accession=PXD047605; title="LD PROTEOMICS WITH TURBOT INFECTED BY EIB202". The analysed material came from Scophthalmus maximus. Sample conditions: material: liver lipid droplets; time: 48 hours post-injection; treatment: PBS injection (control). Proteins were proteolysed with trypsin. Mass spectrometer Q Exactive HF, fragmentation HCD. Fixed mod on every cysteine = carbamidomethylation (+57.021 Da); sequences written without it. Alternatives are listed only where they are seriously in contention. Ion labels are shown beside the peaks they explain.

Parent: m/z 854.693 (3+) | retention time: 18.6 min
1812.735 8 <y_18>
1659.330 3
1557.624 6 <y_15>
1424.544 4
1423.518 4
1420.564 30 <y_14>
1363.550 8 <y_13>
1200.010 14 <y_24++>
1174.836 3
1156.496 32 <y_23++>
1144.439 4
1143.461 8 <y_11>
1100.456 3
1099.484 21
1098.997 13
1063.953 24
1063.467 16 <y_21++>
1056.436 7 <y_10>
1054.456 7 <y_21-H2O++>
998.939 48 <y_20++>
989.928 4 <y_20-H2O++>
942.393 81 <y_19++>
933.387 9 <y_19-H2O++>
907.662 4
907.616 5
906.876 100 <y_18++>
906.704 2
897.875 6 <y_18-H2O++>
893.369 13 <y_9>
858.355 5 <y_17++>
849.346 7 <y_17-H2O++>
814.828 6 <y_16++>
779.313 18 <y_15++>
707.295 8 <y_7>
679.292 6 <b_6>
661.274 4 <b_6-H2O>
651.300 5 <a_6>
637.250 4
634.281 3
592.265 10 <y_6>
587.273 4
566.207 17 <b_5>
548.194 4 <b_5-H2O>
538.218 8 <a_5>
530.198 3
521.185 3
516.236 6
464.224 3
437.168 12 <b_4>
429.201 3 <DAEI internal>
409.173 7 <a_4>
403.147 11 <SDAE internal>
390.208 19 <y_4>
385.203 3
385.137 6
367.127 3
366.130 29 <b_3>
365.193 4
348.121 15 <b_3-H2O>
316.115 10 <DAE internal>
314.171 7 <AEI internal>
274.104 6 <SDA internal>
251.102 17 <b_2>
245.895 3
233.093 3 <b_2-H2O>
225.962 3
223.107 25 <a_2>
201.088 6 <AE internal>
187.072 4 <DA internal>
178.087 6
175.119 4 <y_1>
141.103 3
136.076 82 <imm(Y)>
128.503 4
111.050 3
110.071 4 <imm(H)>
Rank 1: YSDAEIAPSAHGGYSYGEDSDSGAR
P(correct): 99%
Formula: C107H152N30O44
Calculated monoisotopic mass: 2561.0579 Da
Intensity explained: 83%
Measured neutral mass: 2561.057 Da